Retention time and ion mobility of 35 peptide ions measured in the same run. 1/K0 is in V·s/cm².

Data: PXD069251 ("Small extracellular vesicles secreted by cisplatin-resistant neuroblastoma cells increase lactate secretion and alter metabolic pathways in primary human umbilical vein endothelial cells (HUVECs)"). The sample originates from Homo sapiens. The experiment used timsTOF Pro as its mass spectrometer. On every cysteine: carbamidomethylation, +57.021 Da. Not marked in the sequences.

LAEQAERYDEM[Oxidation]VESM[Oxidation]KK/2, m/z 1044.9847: 15.4 min, 1/K0 1.168
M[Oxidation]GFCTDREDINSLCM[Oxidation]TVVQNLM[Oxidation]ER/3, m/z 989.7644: 43.7 min, 1/K0 0.990
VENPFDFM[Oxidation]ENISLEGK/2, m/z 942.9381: 44.1 min, 1/K0 1.127
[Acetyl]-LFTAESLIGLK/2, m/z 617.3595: 55.9 min, 1/K0 0.951
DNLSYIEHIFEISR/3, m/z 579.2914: 51.1 min, 1/K0 0.822
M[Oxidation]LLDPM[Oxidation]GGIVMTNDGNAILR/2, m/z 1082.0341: 42.8 min, 1/K0 1.217
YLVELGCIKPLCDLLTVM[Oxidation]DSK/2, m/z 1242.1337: 52.8 min, 1/K0 1.315
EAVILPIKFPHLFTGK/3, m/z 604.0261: 45.7 min, 1/K0 0.887
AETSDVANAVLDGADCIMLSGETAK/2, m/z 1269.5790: 43.5 min, 1/K0 1.281
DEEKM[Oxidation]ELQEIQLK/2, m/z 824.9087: 24.5 min, 1/K0 1.081
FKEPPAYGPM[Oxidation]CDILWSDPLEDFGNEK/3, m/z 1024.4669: 49.0 min, 1/K0 1.015
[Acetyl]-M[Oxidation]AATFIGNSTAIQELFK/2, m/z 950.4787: 54.5 min, 1/K0 1.144
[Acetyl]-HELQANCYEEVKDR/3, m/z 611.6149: 17.9 min, 1/K0 0.876
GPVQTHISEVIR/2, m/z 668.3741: 21.3 min, 1/K0 1.000
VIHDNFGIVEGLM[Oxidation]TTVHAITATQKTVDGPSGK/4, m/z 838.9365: 45.8 min, 1/K0 1.071
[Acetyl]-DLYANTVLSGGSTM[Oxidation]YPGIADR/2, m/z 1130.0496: 45.0 min, 1/K0 1.231
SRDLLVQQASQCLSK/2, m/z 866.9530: 24.4 min, 1/K0 1.071
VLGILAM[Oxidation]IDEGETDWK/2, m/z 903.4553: 48.6 min, 1/K0 1.119
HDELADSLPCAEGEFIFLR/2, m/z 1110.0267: 48.9 min, 1/K0 1.219
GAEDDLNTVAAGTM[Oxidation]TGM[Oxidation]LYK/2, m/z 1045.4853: 31.3 min, 1/K0 1.173
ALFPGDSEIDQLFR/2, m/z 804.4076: 51.7 min, 1/K0 1.038
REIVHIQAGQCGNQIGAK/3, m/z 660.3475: 16.1 min, 1/K0 0.863
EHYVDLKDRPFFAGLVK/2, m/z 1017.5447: 33.8 min, 1/K0 1.216
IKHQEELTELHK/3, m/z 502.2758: 10.1 min, 1/K0 0.769
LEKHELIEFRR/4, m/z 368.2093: 15.1 min, 1/K0 0.720
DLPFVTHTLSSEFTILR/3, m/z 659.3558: 53.1 min, 1/K0 0.927
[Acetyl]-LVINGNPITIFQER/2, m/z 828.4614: 55.2 min, 1/K0 1.062
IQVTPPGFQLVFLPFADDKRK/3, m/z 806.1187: 51.9 min, 1/K0 0.940
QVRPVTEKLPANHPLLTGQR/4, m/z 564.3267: 19.1 min, 1/K0 0.907
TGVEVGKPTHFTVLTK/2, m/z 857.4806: 22.5 min, 1/K0 1.091
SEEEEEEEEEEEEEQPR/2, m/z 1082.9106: 15.8 min, 1/K0 1.116
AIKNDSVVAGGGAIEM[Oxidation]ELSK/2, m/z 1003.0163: 28.7 min, 1/K0 1.168
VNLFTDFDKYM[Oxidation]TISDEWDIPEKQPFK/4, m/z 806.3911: 49.0 min, 1/K0 0.942
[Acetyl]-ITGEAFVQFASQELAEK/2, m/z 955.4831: 53.7 min, 1/K0 1.213
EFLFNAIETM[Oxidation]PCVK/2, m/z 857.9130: 42.9 min, 1/K0 1.086